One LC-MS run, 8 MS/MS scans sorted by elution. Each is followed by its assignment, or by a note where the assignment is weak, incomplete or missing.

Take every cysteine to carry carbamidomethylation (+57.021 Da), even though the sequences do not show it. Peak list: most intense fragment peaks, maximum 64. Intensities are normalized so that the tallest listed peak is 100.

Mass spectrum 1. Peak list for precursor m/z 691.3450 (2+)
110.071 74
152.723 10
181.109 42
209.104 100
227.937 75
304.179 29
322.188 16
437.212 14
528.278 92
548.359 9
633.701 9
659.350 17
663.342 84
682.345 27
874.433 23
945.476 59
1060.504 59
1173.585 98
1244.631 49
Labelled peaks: y7 at 659.350, y9 +SQ at 874.433, y10 +A at 945.476, y11 +D at 1060.504, y12 +L at 1173.585, y13 +A at 1244.631, b2 +HA at 209.104, b3 +L at 322.188, b4 +D at 437.212, b3-H2O at 304.179, a2 at 181.109, parent-H2O++ at 682.345, imm H at 110.071
ID: HALDASQGTATGPR, 0.90
Explained intensity: 69%

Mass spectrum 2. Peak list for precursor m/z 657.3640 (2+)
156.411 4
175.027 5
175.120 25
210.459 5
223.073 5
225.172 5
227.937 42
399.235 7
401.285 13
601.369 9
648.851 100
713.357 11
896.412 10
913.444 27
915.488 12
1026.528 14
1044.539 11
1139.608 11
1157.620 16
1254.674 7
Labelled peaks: y1 +R at 175.120, y3 +LL at 401.285, y5 +AE at 601.369, y8 +ANE at 915.488, y9 +E at 1044.539, y10 +L at 1157.620, b3 +RLE at 399.235, b6 +ANE at 713.357, b8 +AE at 913.444, b9 +L at 1026.528, b10 +L at 1139.608, b8-NH3 at 896.412, parent-NH3++ at 648.851
ID: RLEANEAELLR, 0.99
Explained intensity: 78%

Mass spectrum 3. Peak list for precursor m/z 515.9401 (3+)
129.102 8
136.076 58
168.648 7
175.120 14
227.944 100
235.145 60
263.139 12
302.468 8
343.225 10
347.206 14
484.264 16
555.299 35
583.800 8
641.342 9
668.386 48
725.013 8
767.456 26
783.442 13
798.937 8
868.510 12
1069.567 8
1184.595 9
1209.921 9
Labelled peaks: y1 +R at 175.120, y3 +TA at 347.206, y4 +H at 484.264, y5 +A at 555.299, y6 +L at 668.386, y7 +V at 767.456, y8 +T at 868.510, y10 +SN at 1069.567, y11 +D at 1184.595, b2 +YV at 263.139, y11-H2O++ at 583.800, a2 at 235.145, imm Y at 136.076
ID: YVVDSNTVLAHTAR, 0.99
Explained intensity: 64%

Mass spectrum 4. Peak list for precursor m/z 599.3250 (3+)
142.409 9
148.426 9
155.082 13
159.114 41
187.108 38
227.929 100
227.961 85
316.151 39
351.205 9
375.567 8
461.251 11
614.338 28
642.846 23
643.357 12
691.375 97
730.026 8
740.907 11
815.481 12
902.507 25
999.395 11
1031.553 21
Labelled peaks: y7 at 815.481, y8 +S at 902.507, y9 +E at 1031.553, y11++ +PV at 614.338, y12++ +G at 642.846, y13++ +P at 691.375, y14++ +V at 740.907, b2 +SV at 187.108, b3 +E at 316.151, a2 at 159.114, internal-PG at 155.082, internal-VPGP at 351.205
ID: SVEVPGPVESGEQVKVR, 0.99
Explained intensity: 58%

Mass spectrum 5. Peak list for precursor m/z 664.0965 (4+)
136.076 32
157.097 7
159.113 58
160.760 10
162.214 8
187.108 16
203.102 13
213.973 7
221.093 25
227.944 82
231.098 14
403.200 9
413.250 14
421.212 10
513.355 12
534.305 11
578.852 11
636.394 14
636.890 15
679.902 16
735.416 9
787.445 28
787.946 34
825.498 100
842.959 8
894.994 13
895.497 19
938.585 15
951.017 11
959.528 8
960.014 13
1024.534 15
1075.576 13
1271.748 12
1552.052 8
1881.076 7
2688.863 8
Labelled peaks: y4 at 513.355, y7 +PSQ at 825.498, y7++ at 413.250, y8 +I at 938.585, y11 +PVH at 1271.748, y11++ at 636.394, y12++ +S at 679.902, y14++ +SQ at 787.445, y16++ +SQ at 894.994, y17++ +E at 959.528, b2 +SV at 187.108, y10-H2O++ at 578.852, y13-NH3++ at 735.416, y15-NH3++ at 842.959, a2 at 159.113, internal-GV at 157.097, internal-TE-CO at 203.102, internal-YG at 221.093, internal-TE at 231.098, internal-YGVT at 421.212, imm Y at 136.076, y14++ 13C at 787.946, y16++ 13C at 895.497
ID: SVYGVTEESQSQSPVHIPSQPIRK, 0.90
Explained intensity: 69%

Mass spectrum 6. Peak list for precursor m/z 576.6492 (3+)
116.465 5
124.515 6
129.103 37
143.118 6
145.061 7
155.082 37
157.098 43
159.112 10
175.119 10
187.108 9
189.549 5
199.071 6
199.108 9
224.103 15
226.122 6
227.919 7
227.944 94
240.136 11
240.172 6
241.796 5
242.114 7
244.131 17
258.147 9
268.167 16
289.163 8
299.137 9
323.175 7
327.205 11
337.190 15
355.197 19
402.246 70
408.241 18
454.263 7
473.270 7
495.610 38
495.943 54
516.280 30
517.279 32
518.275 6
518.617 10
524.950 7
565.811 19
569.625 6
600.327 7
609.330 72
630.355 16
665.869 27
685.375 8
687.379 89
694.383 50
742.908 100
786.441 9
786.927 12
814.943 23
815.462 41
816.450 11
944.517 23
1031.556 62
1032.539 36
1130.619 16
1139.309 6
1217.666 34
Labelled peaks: y1 +R at 175.119, y3 +GG at 289.163, y4 +L at 402.246, y5 +D at 517.279, y6 +L at 630.355, y7 +G at 687.379, y8++ +K at 408.241, y9 +E at 944.517, y10 +S at 1031.556, y10++ at 516.280, y11 +V at 1130.619, y11++ at 565.811, y12 +S at 1217.666, y12++ at 609.330, y13++ +I at 665.869, y14++ +G at 694.383, y15++ +P at 742.908, y15+++ at 495.610, y17++ +GS at 814.943, b2 +VG at 157.098, b3 +S at 244.131, y12-H2O++ at 600.327, y14-H2O++ at 685.375, b3-H2O at 226.122, b4-H2O at 323.175, a2 at 129.103, internal-GS at 145.061, internal-PG at 155.082, internal-SV-CO at 159.112, internal-SV at 187.108, internal-GSP-H2O at 224.103, internal-EK-H2O at 240.136, internal-GSP at 242.114, internal-EK at 258.147, internal-PGI at 268.167, internal-GSPG at 299.137, internal-SPGI at 355.197, y15+++ 13C at 495.943
ID: VGSPGISVSEKGLDLGGR, 0.99
Explained intensity: 76%; From protein: Neuroblast differentiation-associated protein AHNAK isoform X1 (Ahnak, A0AAX6SEY2)

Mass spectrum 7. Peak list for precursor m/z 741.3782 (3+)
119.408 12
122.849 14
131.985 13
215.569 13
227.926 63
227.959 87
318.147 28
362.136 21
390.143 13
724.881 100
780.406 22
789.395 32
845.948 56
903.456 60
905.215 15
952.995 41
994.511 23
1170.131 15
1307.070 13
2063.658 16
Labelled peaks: y13++ at 724.881, y14++ +E at 789.395, y15++ +L at 845.948, y16++ +D at 903.456, y17++ +V at 952.995, b3 +AVM[+15.9949] at 318.147, y14-H2O++ at 780.406, internal-M[+15.9949]VD at 362.136
ID: AVM[+15.9949]VDLEPSVVDEVRAGTYR, 0.90
Explained intensity: 55%

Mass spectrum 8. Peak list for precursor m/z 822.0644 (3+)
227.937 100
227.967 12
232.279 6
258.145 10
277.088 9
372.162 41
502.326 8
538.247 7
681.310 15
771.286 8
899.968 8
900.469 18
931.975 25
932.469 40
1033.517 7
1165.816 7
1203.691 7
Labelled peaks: y4 at 502.326, y10 at 1203.691, y16++ at 931.975, b3 +[-17.0265]-QLM[+15.9949] at 372.162, y2-H2O at 258.145, y16-CH4SO++ at 899.968, b5-CH4SO at 538.247, y16++ 13C at 932.469
ID: [-17.0265]-QLM[+15.9949]ETPANEM[+15.9949]TPTRFAEIIEK, 0.60; or another sequence or form, 0.40

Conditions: Organisms in this study: Mus musculus and Heterocephalus glaber. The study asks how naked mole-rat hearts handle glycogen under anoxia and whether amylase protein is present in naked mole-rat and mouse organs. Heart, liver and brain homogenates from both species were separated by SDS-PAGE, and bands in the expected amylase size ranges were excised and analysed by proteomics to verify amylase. Tissue homogenized in RIPA, SDS-PAGE, gel bands (22-65 kDa) excised, reduced, alkylated, trypsin digested, StageTip cleanup; nanoLC C18 on Orbitrap Exploris 480 with FAIMS (-40/-60 V), DDA top 12. Sample details: extract: in-gel tryptic digest. The protease used was trypsin. Precursors were fragmented using HCD; instrument: Orbitrap Exploris 480.